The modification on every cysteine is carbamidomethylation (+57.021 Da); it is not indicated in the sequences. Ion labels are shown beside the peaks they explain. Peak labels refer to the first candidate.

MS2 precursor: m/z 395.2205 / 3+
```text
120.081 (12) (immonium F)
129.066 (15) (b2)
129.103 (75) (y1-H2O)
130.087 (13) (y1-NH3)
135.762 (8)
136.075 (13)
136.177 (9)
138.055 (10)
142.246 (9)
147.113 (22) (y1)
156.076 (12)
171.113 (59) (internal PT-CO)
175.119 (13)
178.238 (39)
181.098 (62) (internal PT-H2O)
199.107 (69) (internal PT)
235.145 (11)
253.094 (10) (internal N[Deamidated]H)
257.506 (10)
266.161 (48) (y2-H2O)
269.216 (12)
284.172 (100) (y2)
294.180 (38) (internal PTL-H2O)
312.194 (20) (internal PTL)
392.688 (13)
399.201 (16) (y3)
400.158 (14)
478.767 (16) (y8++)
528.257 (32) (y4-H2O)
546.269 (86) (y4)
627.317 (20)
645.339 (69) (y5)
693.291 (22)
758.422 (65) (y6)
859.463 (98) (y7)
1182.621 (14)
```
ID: AGVPTLVFN[Deamidated]HK
Estimated confidence: 99%
Also possible: none
Calculated mass: 1182.6397 Da
Error: -0.0 ppm
Share of listed intensity explained: 80%
Bond coverage: 9 of 10
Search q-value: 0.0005
Protein's organism: Trichoplusia ni
Neutral mass: 1182.640 Da

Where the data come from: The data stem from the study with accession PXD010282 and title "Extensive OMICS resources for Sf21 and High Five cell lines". The study covers Spodoptera frugiperda and Trichoplusia ni. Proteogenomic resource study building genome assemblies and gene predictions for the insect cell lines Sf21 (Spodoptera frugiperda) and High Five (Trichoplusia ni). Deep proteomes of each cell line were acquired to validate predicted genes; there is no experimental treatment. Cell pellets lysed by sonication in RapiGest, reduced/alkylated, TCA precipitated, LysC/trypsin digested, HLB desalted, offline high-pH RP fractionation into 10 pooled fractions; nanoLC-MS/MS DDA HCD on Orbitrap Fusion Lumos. Experimental condition: strain: High Five; material: cells; extract: tryptic peptides, high pH reversed-phase prefractionated; method: MaxQuant Andromeda peak list, HCD FTMS. Protein cleavage by trypsin. The software merged each recognised isotope cluster into one peak at charge 1.